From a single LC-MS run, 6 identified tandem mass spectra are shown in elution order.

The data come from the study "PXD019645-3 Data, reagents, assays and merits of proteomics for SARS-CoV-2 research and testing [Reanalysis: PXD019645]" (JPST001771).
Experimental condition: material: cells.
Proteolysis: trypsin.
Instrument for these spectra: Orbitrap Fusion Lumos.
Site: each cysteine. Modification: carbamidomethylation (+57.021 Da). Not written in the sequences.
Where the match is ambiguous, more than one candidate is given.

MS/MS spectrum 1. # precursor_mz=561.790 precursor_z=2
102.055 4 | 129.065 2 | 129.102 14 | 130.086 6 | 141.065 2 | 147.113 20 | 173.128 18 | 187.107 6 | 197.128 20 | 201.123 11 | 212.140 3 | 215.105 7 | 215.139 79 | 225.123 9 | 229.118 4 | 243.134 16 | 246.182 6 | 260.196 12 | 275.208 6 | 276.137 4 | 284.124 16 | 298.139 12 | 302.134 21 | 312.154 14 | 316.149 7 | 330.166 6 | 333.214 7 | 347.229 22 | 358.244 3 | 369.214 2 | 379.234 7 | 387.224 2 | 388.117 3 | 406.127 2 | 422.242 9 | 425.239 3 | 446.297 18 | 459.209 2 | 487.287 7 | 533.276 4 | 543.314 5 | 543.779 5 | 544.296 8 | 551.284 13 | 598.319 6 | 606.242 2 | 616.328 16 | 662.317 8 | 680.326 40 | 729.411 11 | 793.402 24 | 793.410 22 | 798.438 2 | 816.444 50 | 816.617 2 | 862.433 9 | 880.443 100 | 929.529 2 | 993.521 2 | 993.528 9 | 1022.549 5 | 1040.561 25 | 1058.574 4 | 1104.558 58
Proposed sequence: LESLEEKM[+15.9949]K (fairly confident)
Annotation:
102.055 4 [imm E] | 129.065 2 [unassigned] | 129.102 14 [y(1)-H2O] | 130.086 6 [y(1)-NH3] | 141.065 2 [unassigned] | 147.113 20 [y(1)] | 173.128 18 [internal SL-CO] | 187.107 6 [unassigned] | 197.128 20 [unassigned] | 201.123 11 [internal SL] | 212.140 3 [unassigned] | 215.105 7 [unassigned] | 215.139 79 [a(2)] | 225.123 9 [b(2)-H2O] | 229.118 4 [unassigned] | 243.134 16 [b(2)] | 246.182 6 [unassigned] | 260.196 12 [unassigned] | 275.208 6 [unassigned] | 276.137 4 [y(2)-H2O] | 284.124 16 [unassigned] | 298.139 12 [unassigned] | 302.134 21 [unassigned] | 312.154 14 [b(3)-H2O] | 316.149 7 [unassigned] | 330.166 6 [b(3)] | 333.214 7 [unassigned] | 347.229 22 [unassigned] | 358.244 3 [y(3)-CH4SO] | 369.214 2 [unassigned] | 379.234 7 [unassigned] | 387.224 2 [unassigned] | 388.117 3 [unassigned] | 406.127 2 [unassigned] | 422.242 9 [y(3)] | 425.239 3 [b(4)-H2O] | 446.297 18 [unassigned] | 459.209 2 [internal ESLE] | 487.287 7 [y(4)-CH4SO] | 533.276 4 [y(4)-H2O] | 543.314 5 [unassigned] | 543.779 5 [unassigned] | 544.296 8 [unassigned] | 551.284 13 [y(4)] | 598.319 6 [unassigned] | 606.242 2 [unassigned] | 616.328 16 [y(5)-CH4SO] | 662.317 8 [y(5)-H2O] | 680.326 40 [y(5)] | 729.411 11 [y(6)-CH4SO] | 793.402 24 [unassigned] | 793.410 22 [y(6)] | 798.438 2 [unassigned] | 816.444 50 [y(7)-CH4SO] | 816.617 2 [unassigned] | 862.433 9 [y(7)-H2O] | 880.443 100 [y(7)] | 929.529 2 [unassigned] | 993.521 2 [unassigned] | 993.528 9 [unassigned] | 1022.549 5 [unassigned] | 1040.561 25 [unassigned] | 1058.574 4 [unassigned] | 1104.558 58 [unassigned]

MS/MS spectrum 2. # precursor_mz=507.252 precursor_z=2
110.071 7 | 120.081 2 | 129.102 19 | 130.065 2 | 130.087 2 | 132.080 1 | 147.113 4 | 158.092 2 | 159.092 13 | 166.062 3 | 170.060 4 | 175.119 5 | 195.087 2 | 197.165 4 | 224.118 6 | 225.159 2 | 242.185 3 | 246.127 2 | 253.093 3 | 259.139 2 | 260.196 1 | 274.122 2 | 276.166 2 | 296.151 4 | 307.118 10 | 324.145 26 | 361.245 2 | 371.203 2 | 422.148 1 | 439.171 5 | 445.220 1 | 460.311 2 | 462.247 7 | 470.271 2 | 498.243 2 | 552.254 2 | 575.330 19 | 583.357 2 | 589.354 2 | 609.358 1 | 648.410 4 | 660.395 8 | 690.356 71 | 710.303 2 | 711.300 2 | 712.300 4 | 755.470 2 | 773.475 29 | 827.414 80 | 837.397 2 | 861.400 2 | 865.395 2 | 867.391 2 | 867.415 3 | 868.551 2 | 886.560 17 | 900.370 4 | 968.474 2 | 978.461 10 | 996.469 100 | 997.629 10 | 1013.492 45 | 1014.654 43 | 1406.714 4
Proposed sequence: WHDIWTR (confident)
Annotation:
110.071 7 [imm H] | 120.081 2 [unassigned] | 129.102 19 [unassigned] | 130.065 2 [unassigned] | 130.087 2 [unassigned] | 132.080 1 [unassigned] | 147.113 4 [unassigned] | 158.092 2 [y(1)-NH3] | 159.092 13 [imm W] | 166.062 3 [unassigned] | 170.060 4 [unassigned] | 175.119 5 [y(1)] | 195.087 2 [unassigned] | 197.165 4 [unassigned] | 224.118 6 [unassigned] | 225.159 2 [unassigned] | 242.185 3 [unassigned] | 246.127 2 [unassigned] | 253.093 3 [unassigned] | 259.139 2 [y(2)-NH3] | 260.196 1 [unassigned] | 274.122 2 [unassigned] | 276.166 2 [y(2)] | 296.151 4 [a(2)] | 307.118 10 [unassigned] | 324.145 26 [b(2)] | 361.245 2 [unassigned] | 371.203 2 [unassigned] | 422.148 1 [unassigned] | 439.171 5 [b(3)] | 445.220 1 [y(3)-NH3] | 460.311 2 [unassigned] | 462.247 7 [y(3)] | 470.271 2 [unassigned] | 498.243 2 [prec-H2O^2+] | 552.254 2 [b(4)] | 575.330 19 [y(4)] | 583.357 2 [unassigned] | 589.354 2 [unassigned] | 609.358 1 [unassigned] | 648.410 4 [unassigned] | 660.395 8 [unassigned] | 690.356 71 [y(5)] | 710.303 2 [unassigned] | 711.300 2 [unassigned] | 712.300 4 [unassigned] | 755.470 2 [unassigned] | 773.475 29 [unassigned] | 827.414 80 [y(6)] | 837.397 2 [unassigned] | 861.400 2 [unassigned] | 865.395 2 [unassigned] | 867.391 2 [unassigned] | 867.415 3 [unassigned] | 868.551 2 [unassigned] | 886.560 17 [unassigned] | 900.370 4 [unassigned] | 968.474 2 [unassigned] | 978.461 10 [unassigned] | 996.469 100 [unassigned] | 997.629 10 [unassigned] | 1013.492 45 [prec] | 1014.654 43 [unassigned] | 1406.714 4 [unassigned]
Another precursor seems to contribute: KLLAEVTLK, charge 2, m/z 507.83; its peaks: y(1) 147.113, b(2) 242.185, y(2) 260.196, y(3) 361.245, y(4) 460.311, y(5) 589.354, y(6) 660.395, b(7) 755.470, y(7) 773.475, b(8) 868.551, y(8) 886.560

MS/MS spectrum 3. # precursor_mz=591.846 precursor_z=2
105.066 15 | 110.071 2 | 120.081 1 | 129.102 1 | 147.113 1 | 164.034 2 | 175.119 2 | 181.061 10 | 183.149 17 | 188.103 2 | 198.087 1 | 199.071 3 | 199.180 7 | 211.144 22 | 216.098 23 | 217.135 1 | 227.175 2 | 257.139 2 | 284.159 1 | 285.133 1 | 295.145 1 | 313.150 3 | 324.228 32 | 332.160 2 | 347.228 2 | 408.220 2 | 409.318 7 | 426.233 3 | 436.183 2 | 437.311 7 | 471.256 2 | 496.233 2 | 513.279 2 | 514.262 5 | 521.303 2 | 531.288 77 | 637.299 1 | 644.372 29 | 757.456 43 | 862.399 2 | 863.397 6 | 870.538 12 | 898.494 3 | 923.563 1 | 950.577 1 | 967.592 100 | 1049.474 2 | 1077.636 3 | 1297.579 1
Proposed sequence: SQPLLIPTTGR (confident)
Annotation:
105.066 15 [unassigned] | 110.071 2 [unassigned] | 120.081 1 [unassigned] | 129.102 1 [unassigned] | 147.113 1 [unassigned] | 164.034 2 [unassigned] | 175.119 2 [y(1)] | 181.061 10 [unassigned] | 183.149 17 [internal PL-CO] | 188.103 2 [a(2)] | 198.087 1 [b(2)-H2O] | 199.071 3 [b(2)-NH3] | 199.180 7 [internal LL-CO] | 211.144 22 [internal PL] | 216.098 23 [b(2)] | 217.135 1 [unassigned] | 227.175 2 [internal LL] | 257.139 2 [y(5)-H2O^2+] | 284.159 1 [unassigned] | 285.133 1 [unassigned] | 295.145 1 [unassigned] | 313.150 3 [b(3)] | 324.228 32 [internal PLL] | 332.160 2 [unassigned] | 347.228 2 [unassigned] | 408.220 2 [b(4)-H2O] | 409.318 7 [unassigned] | 426.233 3 [b(4)] | 436.183 2 [unassigned] | 437.311 7 [internal PLLI] | 471.256 2 [unassigned] | 496.233 2 [unassigned] | 513.279 2 [y(5)-H2O] | 514.262 5 [y(5)-NH3] | 521.303 2 [b(5)-H2O] | 531.288 77 [y(5)] | 637.299 1 [unassigned] | 644.372 29 [y(6)] | 757.456 43 [y(7)] | 862.399 2 [unassigned] | 863.397 6 [unassigned] | 870.538 12 [y(8)] | 898.494 3 [unassigned] | 923.563 1 [unassigned] | 950.577 1 [unassigned] | 967.592 100 [y(9)] | 1049.474 2 [unassigned] | 1077.636 3 [y(10)-H2O] | 1297.579 1 [unassigned]

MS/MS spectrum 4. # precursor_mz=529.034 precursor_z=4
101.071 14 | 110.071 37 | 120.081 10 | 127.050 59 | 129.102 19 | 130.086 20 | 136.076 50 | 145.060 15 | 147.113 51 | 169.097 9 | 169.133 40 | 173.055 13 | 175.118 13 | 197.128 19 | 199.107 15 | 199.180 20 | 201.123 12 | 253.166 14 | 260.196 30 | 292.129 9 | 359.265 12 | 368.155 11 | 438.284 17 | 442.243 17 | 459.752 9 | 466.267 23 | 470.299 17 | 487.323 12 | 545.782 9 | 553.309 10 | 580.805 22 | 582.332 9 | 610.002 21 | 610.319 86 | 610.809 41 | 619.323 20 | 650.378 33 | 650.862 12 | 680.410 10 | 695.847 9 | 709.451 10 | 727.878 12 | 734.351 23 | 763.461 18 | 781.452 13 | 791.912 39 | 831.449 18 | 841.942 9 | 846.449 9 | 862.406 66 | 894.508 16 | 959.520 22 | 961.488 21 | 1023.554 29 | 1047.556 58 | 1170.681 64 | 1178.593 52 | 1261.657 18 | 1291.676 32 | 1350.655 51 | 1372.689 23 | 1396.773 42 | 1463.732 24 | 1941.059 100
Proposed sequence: GDIRPAIETHEMLYQVIK (confident)
Annotation:
101.071 14 [imm Q] | 110.071 37 [imm H] | 120.081 10 [unassigned] | 127.050 59 [unassigned] | 129.102 19 [y(1)-H2O] | 130.086 20 [y(1)-NH3] | 136.076 50 [imm Y] | 145.060 15 [a(2)] | 147.113 51 [y(1)] | 169.097 9 [internal PA] | 169.133 40 [unassigned] | 173.055 13 [b(2)] | 175.118 13 [unassigned] | 197.128 19 [unassigned] | 199.107 15 [unassigned] | 199.180 20 [unassigned] | 201.123 12 [unassigned] | 253.166 14 [unassigned] | 260.196 30 [y(2)] | 292.129 9 [internal YQ] | 359.265 12 [y(3)] | 368.155 11 [internal ETH] | 438.284 17 [internal IRPA] | 442.243 17 [b(4)] | 459.752 9 [unassigned] | 466.267 23 [unassigned] | 470.299 17 [y(4)-NH3] | 487.323 12 [y(4)] | 545.782 9 [b(10)^2+] | 553.309 10 [unassigned] | 580.805 22 [y(9)^2+] | 582.332 9 [a(6)] | 610.002 21 [y(15)^3+] | 610.319 86 [b(6)] | 610.809 41 [unassigned] | 619.323 20 [unassigned] | 650.378 33 [y(5)] | 650.862 12 [unassigned] | 680.410 10 [unassigned] | 695.847 9 [y(11)^2+] | 709.451 10 [unassigned] | 727.878 12 [unassigned] | 734.351 23 [unassigned] | 763.461 18 [y(6)] | 781.452 13 [unassigned] | 791.912 39 [unassigned] | 831.449 18 [unassigned] | 841.942 9 [unassigned] | 846.449 9 [unassigned] | 862.406 66 [unassigned] | 894.508 16 [y(7)] | 959.520 22 [unassigned] | 961.488 21 [unassigned] | 1023.554 29 [y(8)] | 1047.556 58 [unassigned] | 1170.681 64 [unassigned] | 1178.593 52 [unassigned] | 1261.657 18 [y(10)] | 1291.676 32 [unassigned] | 1350.655 51 [b(12)] | 1372.689 23 [y(11)-H2O] | 1396.773 42 [unassigned] | 1463.732 24 [b(13)] | 1941.059 100 [y(16)]

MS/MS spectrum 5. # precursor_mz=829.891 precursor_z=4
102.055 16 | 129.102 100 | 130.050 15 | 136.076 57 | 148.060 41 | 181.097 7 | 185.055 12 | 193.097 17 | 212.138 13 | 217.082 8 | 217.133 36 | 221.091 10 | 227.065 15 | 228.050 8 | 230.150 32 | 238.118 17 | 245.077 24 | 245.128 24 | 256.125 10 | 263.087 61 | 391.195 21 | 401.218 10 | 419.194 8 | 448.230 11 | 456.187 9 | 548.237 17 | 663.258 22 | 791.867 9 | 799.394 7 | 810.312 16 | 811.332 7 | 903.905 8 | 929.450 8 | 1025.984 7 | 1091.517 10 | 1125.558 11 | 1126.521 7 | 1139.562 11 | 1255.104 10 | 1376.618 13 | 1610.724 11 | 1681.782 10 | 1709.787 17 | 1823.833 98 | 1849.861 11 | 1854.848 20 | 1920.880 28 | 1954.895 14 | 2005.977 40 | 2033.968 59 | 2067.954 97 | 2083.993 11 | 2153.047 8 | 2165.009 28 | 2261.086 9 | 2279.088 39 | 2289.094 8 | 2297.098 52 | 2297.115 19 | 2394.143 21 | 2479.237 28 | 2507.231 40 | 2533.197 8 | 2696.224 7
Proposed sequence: TKPFPWGDGNHTLFHNPHVNPLPTGYEDE (fairly confident)
Annotation:
102.055 16 [imm E] | 129.102 100 [unassigned] | 130.050 15 [y(1)-H2O] | 136.076 57 [imm Y] | 148.060 41 [y(1)] | 181.097 7 [unassigned] | 185.055 12 [unassigned] | 193.097 17 [unassigned] | 212.138 13 [b(2)-H2O] | 217.082 8 [unassigned] | 217.133 36 [unassigned] | 221.091 10 [unassigned] | 227.065 15 [unassigned] | 228.050 8 [unassigned] | 230.150 32 [b(2)] | 238.118 17 [unassigned] | 245.077 24 [y(2)-H2O] | 245.128 24 [unassigned] | 256.125 10 [unassigned] | 263.087 61 [y(2)] | 391.195 21 [unassigned] | 401.218 10 [unassigned] | 419.194 8 [internal PTGY] | 448.230 11 [internal NPHV] | 456.187 9 [internal PWGD] | 548.237 17 [internal PTGYE] | 663.258 22 [internal PTGYED] | 791.867 9 [unassigned] | 799.394 7 [unassigned] | 810.312 16 [y(7)] | 811.332 7 [unassigned] | 903.905 8 [unassigned] | 929.450 8 [b(8)] | 1025.984 7 [unassigned] | 1091.517 10 [unassigned] | 1125.558 11 [unassigned] | 1126.521 7 [unassigned] | 1139.562 11 [unassigned] | 1255.104 10 [unassigned] | 1376.618 13 [unassigned] | 1610.724 11 [unassigned] | 1681.782 10 [unassigned] | 1709.787 17 [unassigned] | 1823.833 98 [unassigned] | 1849.861 11 [b(16)] | 1854.848 20 [unassigned] | 1920.880 28 [unassigned] | 1954.895 14 [unassigned] | 2005.977 40 [unassigned] | 2033.968 59 [unassigned] | 2067.954 97 [unassigned] | 2083.993 11 [b(18)] | 2153.047 8 [unassigned] | 2165.009 28 [unassigned] | 2261.086 9 [unassigned] | 2279.088 39 [b(20)-H2O] | 2289.094 8 [unassigned] | 2297.098 52 [b(20)] | 2297.115 19 [unassigned] | 2394.143 21 [b(21)] | 2479.237 28 [a(22)] | 2507.231 40 [b(22)] | 2533.197 8 [unassigned] | 2696.224 7 [unassigned]

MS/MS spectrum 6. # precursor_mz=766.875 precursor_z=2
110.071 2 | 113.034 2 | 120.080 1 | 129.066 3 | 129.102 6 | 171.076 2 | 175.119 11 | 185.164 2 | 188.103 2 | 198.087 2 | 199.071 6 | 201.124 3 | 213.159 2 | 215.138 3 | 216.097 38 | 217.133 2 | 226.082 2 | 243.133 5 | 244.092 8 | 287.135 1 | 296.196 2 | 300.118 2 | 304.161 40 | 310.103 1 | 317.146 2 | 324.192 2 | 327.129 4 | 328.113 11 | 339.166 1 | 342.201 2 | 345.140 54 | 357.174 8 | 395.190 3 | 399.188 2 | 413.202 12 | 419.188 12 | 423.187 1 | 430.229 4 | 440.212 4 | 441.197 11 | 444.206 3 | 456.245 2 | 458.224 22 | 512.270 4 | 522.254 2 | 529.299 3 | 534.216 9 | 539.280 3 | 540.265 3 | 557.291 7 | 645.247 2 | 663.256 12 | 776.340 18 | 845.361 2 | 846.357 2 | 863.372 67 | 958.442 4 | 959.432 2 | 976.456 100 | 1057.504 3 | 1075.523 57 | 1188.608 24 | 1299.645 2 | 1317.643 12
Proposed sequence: TNELVLSLEDDER (confident)
Annotation:
110.071 2 [unassigned] | 113.034 2 [unassigned] | 120.080 1 [unassigned] | 129.066 3 [unassigned] | 129.102 6 [unassigned] | 171.076 2 [unassigned] | 175.119 11 [y(1)] | 185.164 2 [internal LV-CO] | 188.103 2 [a(2)] | 198.087 2 [b(2)-H2O] | 199.071 6 [b(2)-NH3] | 201.124 3 [internal LS] | 213.159 2 [internal LV] | 215.138 3 [internal EL-CO] | 216.097 38 [b(2)] | 217.133 2 [unassigned] | 226.082 2 [internal NE-H2O] | 243.133 5 [internal EL] | 244.092 8 [internal NE] | 287.135 1 [y(2)-NH3] | 296.196 2 [unassigned] | 300.118 2 [unassigned] | 304.161 40 [y(2)] | 310.103 1 [unassigned] | 317.146 2 [a(3)] | 324.192 2 [internal ELV-H2O] | 327.129 4 [b(3)-H2O] | 328.113 11 [b(3)-NH3] | 339.166 1 [internal NEL-H2O] | 342.201 2 [internal ELV] | 345.140 54 [b(3)] | 357.174 8 [internal NEL] | 395.190 3 [unassigned] | 399.188 2 [unassigned] | 413.202 12 [unassigned] | 419.188 12 [y(3)] | 423.187 1 [y(7)-H2O^2+] | 430.229 4 [a(4)] | 440.212 4 [b(4)-H2O] | 441.197 11 [b(4)-NH3] | 444.206 3 [unassigned] | 456.245 2 [internal NELV] | 458.224 22 [b(4)] | 512.270 4 [unassigned] | 522.254 2 [unassigned] | 529.299 3 [a(5)] | 534.216 9 [y(4)] | 539.280 3 [b(5)-H2O] | 540.265 3 [b(5)-NH3] | 557.291 7 [b(5)] | 645.247 2 [y(5)-H2O] | 663.256 12 [y(5)] | 776.340 18 [y(6)] | 845.361 2 [y(7)-H2O] | 846.357 2 [unassigned] | 863.372 67 [y(7)] | 958.442 4 [y(8)-H2O] | 959.432 2 [y(8)-NH3] | 976.456 100 [y(8)] | 1057.504 3 [y(9)-H2O] | 1075.523 57 [y(9)] | 1188.608 24 [y(10)] | 1299.645 2 [y(11)-H2O] | 1317.643 12 [y(11)]